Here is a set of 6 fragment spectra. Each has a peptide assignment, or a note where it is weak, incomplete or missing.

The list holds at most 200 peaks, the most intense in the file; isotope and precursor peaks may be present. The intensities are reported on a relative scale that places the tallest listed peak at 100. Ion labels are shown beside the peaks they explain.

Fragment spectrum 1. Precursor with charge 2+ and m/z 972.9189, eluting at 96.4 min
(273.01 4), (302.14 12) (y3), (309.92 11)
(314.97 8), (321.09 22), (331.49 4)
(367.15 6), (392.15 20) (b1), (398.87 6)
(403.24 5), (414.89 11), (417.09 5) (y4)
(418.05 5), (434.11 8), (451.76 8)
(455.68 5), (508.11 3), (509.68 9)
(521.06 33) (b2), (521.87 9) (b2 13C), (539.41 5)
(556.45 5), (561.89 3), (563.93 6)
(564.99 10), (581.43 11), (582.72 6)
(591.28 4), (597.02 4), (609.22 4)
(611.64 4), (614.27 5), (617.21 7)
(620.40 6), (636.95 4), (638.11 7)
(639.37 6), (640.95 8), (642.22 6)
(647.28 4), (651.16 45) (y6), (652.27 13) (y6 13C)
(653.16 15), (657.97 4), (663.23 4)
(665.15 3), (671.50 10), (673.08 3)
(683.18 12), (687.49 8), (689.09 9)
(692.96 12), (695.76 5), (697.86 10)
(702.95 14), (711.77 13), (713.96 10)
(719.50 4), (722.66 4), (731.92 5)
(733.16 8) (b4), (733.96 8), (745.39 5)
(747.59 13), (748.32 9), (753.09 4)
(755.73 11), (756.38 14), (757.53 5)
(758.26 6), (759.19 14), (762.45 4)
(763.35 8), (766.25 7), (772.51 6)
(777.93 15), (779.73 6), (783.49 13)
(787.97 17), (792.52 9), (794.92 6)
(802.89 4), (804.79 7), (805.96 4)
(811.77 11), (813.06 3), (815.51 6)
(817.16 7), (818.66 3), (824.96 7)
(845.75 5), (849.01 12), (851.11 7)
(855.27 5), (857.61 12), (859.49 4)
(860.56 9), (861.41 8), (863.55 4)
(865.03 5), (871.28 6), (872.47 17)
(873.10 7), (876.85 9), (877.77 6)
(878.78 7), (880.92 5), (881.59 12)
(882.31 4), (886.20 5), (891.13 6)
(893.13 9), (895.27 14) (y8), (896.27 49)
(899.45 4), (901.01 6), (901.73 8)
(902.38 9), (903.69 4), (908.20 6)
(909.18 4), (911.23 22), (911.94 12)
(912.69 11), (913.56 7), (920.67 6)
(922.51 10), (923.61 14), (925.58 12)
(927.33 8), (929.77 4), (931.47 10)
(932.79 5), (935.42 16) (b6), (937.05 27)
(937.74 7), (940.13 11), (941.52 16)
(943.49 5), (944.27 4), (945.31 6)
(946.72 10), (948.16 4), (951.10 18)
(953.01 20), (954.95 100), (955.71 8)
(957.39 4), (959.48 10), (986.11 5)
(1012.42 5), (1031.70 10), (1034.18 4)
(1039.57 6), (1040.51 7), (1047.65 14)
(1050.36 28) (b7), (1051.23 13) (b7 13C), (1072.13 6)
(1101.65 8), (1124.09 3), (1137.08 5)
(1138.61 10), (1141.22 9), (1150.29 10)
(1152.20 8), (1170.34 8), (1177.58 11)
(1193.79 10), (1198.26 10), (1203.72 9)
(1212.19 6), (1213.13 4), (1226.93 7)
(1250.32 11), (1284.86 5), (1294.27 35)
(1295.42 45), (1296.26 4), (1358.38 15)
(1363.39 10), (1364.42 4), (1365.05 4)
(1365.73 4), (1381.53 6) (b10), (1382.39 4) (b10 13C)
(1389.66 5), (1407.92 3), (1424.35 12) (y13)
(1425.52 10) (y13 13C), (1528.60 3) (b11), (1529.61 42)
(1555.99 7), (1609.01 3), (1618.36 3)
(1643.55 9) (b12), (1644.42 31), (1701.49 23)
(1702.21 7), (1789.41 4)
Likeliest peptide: [TMTpro]-SEPDDSDPFSFDGPE
Certainty: 30%
Neutral mass: 1943.823 Da

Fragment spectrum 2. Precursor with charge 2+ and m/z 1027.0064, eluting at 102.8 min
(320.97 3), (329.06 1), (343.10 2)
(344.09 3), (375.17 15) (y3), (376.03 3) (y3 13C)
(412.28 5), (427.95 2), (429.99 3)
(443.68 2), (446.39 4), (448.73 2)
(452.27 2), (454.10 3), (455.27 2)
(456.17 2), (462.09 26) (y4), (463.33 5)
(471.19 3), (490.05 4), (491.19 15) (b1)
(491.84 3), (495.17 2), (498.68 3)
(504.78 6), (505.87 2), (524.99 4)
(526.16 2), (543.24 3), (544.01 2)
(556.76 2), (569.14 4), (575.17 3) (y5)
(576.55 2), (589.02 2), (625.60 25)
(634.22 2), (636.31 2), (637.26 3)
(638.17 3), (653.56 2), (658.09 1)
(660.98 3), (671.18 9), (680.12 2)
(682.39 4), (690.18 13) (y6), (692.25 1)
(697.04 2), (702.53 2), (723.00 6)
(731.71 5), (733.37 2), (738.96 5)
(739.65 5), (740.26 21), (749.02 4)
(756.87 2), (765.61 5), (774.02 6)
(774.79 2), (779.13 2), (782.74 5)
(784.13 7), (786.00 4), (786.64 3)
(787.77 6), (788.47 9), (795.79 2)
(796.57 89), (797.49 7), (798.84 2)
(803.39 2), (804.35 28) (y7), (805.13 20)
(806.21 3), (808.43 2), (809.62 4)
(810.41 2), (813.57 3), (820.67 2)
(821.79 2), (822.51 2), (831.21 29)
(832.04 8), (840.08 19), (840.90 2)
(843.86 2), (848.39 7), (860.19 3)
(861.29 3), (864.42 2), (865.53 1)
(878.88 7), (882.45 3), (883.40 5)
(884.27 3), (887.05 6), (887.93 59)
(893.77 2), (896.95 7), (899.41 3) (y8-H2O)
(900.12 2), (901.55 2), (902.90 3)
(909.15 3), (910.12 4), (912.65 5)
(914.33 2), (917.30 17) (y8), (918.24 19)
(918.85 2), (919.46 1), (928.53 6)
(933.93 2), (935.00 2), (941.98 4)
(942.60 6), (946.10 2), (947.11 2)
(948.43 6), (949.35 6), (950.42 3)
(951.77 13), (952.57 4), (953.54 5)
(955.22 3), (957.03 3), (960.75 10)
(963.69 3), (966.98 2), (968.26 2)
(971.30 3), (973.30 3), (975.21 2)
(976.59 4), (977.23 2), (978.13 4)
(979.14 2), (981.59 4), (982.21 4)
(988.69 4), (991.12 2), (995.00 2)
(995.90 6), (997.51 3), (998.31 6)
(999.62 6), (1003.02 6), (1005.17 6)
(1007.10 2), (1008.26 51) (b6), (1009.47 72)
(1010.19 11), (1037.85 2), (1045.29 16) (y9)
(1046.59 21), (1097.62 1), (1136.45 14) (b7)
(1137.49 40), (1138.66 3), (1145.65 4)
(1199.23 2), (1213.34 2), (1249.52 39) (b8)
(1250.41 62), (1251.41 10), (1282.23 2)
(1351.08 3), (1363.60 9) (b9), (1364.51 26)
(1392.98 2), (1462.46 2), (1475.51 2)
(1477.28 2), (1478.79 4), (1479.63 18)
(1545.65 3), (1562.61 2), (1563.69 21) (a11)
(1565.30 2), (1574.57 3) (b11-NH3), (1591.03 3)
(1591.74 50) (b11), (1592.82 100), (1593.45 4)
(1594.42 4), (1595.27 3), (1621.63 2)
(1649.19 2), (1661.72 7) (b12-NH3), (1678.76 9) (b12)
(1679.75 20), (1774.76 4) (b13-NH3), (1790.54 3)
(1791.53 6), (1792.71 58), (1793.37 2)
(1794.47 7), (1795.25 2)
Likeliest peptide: [TMTpro]-WSTDDVQINDISLQD
Certainty: 99%
Matched intensity: 22%; Backbone bonds with an ion: 8 of 14; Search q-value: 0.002; Neutral mass: 2051.998 Da

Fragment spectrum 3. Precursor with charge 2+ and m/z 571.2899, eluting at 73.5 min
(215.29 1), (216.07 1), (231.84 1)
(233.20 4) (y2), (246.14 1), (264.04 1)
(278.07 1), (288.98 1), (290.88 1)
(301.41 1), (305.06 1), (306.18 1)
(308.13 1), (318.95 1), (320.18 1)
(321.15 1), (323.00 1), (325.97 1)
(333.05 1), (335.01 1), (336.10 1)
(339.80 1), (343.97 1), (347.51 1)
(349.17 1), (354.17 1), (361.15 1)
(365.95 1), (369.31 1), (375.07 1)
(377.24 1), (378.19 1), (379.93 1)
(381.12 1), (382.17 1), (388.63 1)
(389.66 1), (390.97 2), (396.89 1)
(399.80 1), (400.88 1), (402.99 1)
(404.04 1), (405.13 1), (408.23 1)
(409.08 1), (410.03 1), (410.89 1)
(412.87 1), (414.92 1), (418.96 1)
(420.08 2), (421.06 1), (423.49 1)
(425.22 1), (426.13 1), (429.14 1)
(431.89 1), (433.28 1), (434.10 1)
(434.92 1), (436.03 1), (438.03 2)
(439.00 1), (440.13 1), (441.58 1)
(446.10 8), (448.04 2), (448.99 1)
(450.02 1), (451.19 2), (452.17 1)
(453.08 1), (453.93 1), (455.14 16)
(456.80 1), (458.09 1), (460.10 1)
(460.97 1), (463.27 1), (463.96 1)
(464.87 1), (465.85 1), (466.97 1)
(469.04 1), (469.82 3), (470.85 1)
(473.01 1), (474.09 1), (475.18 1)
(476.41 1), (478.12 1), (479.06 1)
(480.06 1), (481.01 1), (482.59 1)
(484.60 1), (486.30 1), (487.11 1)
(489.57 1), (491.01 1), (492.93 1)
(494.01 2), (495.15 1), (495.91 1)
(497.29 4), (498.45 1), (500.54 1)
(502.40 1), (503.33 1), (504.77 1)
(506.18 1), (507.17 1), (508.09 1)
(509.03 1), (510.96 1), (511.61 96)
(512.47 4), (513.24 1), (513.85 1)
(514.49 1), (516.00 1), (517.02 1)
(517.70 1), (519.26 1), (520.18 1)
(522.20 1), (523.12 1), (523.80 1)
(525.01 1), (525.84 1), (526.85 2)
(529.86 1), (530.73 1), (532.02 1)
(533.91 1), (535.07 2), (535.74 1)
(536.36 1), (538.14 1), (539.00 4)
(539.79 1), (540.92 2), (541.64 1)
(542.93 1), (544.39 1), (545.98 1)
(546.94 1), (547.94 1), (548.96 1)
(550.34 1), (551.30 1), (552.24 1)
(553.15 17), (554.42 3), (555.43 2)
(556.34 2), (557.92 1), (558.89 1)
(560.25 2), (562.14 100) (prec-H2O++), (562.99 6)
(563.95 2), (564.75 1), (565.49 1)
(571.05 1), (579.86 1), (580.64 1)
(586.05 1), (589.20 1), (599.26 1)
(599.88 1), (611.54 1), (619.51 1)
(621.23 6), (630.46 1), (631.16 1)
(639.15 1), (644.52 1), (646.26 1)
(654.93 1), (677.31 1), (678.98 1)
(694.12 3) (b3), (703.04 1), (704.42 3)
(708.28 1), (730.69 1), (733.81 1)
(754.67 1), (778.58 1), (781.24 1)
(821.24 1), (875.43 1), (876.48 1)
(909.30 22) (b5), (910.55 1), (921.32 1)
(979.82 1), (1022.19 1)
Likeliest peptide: [TMTpro]-EEMSQLT
Certainty: 40%
Neutral mass: 1140.565 Da

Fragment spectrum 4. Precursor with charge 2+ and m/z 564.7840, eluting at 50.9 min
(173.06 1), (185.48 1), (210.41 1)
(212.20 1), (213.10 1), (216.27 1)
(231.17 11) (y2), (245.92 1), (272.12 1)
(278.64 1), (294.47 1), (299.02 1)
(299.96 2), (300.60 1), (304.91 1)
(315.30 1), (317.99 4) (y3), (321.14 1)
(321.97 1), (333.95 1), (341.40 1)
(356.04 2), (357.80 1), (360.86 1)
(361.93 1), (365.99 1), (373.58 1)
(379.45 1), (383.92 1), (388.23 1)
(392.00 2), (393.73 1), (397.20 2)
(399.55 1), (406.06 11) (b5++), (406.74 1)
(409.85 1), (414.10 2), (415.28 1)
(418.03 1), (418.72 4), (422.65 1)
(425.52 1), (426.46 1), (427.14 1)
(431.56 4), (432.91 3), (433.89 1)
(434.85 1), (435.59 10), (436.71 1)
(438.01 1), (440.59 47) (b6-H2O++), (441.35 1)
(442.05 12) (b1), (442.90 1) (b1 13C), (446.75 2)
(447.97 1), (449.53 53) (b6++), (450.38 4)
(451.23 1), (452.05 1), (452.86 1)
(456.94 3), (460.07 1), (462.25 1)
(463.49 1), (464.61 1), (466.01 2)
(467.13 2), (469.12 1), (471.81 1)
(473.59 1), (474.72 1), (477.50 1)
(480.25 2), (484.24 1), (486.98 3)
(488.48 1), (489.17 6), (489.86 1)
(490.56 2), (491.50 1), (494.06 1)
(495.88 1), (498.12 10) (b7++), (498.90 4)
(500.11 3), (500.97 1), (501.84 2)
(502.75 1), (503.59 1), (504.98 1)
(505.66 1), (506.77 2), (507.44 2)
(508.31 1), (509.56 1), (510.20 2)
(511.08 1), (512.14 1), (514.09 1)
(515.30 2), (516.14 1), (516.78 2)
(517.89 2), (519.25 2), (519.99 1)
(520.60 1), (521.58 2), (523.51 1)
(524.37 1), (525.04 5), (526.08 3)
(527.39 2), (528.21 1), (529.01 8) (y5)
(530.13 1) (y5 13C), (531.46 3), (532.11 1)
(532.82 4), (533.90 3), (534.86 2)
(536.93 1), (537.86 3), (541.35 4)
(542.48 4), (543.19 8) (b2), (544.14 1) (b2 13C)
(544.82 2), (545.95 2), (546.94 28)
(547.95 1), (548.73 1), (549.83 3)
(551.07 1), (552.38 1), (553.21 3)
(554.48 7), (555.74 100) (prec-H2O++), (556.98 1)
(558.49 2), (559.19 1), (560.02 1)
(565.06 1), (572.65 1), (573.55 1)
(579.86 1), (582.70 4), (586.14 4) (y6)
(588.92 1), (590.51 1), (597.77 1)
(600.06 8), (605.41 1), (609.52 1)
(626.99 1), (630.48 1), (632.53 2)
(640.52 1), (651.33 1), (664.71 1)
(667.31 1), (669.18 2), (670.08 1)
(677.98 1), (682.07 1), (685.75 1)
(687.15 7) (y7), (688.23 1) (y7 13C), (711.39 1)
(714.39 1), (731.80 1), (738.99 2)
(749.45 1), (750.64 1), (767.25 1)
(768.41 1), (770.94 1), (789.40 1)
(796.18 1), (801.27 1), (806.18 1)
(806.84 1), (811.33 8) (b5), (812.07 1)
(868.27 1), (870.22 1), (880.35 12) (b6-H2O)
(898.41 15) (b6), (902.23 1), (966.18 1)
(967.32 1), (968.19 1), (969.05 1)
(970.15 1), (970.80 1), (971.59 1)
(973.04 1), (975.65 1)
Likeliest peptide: [TMTpro]-HTGPNSPD
Certainty: 95%
Matched intensity: 55%; Backbone bonds with an ion: 6 of 7; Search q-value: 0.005; Neutral mass: 1127.553 Da

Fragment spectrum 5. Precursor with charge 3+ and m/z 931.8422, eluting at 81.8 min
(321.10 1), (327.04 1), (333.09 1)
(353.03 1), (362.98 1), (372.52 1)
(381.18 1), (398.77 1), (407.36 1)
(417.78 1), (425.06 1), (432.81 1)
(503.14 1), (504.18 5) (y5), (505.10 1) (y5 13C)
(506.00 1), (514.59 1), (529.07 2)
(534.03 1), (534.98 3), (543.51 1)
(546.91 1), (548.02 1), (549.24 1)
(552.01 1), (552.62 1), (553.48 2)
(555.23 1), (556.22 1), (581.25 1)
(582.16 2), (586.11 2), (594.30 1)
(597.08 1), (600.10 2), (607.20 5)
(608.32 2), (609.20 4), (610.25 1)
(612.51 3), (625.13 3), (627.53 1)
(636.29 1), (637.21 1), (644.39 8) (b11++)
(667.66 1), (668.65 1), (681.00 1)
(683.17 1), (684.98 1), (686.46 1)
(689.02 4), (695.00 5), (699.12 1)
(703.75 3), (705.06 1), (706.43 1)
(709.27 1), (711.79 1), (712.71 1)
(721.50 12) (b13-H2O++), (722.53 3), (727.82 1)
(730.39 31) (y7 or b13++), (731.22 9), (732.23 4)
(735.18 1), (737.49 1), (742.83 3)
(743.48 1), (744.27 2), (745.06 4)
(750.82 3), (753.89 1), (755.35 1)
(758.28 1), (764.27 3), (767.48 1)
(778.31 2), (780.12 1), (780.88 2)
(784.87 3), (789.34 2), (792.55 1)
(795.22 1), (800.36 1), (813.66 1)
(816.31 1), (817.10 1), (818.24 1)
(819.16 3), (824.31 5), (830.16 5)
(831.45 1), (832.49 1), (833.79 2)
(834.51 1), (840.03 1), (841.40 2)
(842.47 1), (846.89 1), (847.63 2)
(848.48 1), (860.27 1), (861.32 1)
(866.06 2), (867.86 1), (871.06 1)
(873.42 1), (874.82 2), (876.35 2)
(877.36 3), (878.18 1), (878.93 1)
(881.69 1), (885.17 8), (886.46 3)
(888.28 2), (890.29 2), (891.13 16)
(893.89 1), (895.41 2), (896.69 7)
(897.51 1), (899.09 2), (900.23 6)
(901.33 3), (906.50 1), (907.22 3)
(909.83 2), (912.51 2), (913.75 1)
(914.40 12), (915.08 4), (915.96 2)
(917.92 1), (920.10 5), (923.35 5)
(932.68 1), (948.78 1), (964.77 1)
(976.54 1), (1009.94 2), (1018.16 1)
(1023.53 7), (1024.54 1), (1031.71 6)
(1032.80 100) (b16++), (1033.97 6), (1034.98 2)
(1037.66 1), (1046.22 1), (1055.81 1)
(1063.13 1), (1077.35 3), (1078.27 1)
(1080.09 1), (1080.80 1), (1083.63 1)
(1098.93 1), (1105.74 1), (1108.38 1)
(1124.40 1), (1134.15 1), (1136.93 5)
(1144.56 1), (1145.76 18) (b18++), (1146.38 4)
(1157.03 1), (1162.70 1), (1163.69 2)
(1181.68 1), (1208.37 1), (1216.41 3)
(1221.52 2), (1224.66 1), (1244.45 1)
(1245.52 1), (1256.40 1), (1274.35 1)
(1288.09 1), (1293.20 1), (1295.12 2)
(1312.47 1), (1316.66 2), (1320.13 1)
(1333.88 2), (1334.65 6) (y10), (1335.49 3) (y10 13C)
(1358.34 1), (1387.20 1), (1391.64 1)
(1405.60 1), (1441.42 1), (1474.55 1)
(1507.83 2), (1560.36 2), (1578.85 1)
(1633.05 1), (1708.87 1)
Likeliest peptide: [TMTpro]-ASAPLSQSGLATAN[Deamidated]GK[TMTpro]PEPTSIS
Certainty: 60%
Neutral mass: 2792.505 Da

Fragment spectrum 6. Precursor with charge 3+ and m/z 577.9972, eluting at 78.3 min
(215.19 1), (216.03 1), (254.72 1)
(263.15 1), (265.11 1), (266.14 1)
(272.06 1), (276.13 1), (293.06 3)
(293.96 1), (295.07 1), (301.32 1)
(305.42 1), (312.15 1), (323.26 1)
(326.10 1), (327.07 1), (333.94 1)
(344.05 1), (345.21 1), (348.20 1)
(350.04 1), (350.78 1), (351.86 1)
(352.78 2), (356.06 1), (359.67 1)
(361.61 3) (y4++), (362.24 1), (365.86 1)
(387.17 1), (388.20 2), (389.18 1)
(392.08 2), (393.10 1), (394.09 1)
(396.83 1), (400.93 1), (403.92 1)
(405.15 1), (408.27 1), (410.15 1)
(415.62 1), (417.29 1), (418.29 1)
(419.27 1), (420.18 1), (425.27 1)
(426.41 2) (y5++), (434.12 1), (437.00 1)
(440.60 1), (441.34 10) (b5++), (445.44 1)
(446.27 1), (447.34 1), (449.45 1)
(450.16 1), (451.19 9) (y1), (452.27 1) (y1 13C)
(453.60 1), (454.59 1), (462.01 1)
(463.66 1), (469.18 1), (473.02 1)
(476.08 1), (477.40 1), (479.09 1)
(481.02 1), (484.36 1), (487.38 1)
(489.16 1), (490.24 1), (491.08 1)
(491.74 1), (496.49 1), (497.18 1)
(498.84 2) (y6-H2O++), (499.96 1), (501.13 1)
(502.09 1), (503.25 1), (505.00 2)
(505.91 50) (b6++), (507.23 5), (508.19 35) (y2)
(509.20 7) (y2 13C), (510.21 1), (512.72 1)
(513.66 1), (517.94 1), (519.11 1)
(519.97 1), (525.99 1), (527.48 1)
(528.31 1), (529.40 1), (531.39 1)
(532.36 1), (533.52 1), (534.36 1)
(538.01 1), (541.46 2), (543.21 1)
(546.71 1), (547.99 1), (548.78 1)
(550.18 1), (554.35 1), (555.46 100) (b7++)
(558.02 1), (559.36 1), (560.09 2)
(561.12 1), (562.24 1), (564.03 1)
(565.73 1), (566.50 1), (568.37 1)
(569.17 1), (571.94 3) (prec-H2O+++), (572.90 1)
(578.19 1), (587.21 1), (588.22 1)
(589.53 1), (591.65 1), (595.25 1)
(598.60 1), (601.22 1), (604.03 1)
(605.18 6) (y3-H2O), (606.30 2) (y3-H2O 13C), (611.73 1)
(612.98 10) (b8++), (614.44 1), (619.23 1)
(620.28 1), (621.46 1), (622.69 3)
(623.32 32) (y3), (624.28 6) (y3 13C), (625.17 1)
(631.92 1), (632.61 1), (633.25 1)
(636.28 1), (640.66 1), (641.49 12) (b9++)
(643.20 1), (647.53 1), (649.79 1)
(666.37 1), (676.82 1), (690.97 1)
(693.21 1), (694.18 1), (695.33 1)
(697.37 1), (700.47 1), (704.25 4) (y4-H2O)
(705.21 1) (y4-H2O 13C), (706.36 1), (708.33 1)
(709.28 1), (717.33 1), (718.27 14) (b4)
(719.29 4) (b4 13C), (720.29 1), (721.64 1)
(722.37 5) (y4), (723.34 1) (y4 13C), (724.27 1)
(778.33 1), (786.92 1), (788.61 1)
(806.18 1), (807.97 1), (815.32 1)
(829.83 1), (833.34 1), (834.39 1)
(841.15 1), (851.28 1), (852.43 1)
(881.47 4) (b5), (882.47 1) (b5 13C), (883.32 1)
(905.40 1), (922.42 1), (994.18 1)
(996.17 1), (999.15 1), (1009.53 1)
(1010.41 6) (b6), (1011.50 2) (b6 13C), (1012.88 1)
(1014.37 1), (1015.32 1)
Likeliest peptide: [TMTpro]-NISVYEVDGK[TMTpro]
Certainty: 99%
Matched intensity: 82%; Backbone bonds with an ion: 6 of 9; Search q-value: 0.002; Neutral mass: 1730.970 Da

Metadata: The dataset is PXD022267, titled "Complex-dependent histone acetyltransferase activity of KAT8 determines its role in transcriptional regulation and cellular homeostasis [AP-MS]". The sample was obtained from Homo sapiens. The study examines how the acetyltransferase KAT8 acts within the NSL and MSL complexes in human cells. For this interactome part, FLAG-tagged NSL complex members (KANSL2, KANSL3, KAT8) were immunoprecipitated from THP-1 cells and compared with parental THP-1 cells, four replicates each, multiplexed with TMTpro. Anti-FLAG M2 immunoprecipitation from THP-1 lysates, on-bead LysC/trypsin digestion, TMTpro 16-plex labelling, high-pH reversed-phase fractionation into superfractions; nanoAcquity UPLC, 50 cm EasySpray column, Orbitrap Fusion Lumos SPS-MS3. Conditions of this sample: strain: THP-1; material: cells, anti-FLAG immunoprecipitate; treatment: anti-FLAG pull-down; mixed bait: parental, FLAG-KANSL2, FLAG-KANSL3, FLAG-KAT8. The enzyme used for digestion was trypsin. Fragmentation was carried out by CID, with Orbitrap Fusion Lumos as the instrument. The fragment scans are low resolution (about ±0.5 m/z).